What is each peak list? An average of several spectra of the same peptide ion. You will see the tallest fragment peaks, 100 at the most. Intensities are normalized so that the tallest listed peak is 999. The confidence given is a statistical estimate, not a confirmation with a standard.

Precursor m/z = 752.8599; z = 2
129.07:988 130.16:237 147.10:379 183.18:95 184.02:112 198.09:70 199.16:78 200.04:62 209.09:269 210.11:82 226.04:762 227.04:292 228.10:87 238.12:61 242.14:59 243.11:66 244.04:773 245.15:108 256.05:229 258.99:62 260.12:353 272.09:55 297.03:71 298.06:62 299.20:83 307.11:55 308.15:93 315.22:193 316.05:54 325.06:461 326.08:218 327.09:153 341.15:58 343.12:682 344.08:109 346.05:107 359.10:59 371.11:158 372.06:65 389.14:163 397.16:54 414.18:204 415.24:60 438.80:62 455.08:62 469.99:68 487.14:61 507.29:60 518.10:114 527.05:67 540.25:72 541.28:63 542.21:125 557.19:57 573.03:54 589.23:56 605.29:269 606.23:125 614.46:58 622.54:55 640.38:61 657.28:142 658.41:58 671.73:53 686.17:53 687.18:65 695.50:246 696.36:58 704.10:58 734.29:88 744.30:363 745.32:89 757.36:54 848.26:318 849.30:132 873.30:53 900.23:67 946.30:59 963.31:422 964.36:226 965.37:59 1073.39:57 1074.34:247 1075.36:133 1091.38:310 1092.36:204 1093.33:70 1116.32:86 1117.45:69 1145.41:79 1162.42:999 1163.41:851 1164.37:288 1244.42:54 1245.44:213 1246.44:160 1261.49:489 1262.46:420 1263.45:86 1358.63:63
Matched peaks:
y1: 147.10
y2: 260.12
y3: 389.14
y4: 518.10
y5: 605.29
y6: 734.29
y7: 848.26
y8: 963.31
y9: 1091.38
y10: 1162.42
y11: 1261.49
y12^2+: 695.50
b2: 244.04
b3: 343.12
b4: 414.18
b5: 542.21
b6: 657.28
b8: 900.23
b10: 1116.32
b11: 1245.44
b12: 1358.63
y1-H2O: 129.07
y2-H2O: 242.14
y2-NH3: 243.11
y3-H2O: 371.11
y8-NH3: 946.30
y9-H2O: 1073.39
y9-NH3: 1074.34
y10-NH3: 1145.41
y11-NH3: 1244.42
b2-H2O: 226.04
b3-H2O: 325.06
b4-NH3: 397.16
a3: 315.22
b4 iso1: 415.24
y5 iso1: 606.23
b6 iso1: 658.41
y7 iso1: 849.30
y8 iso1: 964.36
y9-NH3 iso1: 1075.36
y9 iso1: 1092.36
b10 iso1: 1117.45
y10 iso1: 1163.41
b11 iso1: 1246.44
y11 iso1: 1262.46
Proposed peptides:
1. DKVAQDNESEELK [firm]
Matched intensity: 70%
Residues the ladder does not order: none

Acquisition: The biological source of the sample is Zea mays. Fragment ions were generated by HCD. Fragment masses are of low resolution, good to about 0.5 m/z.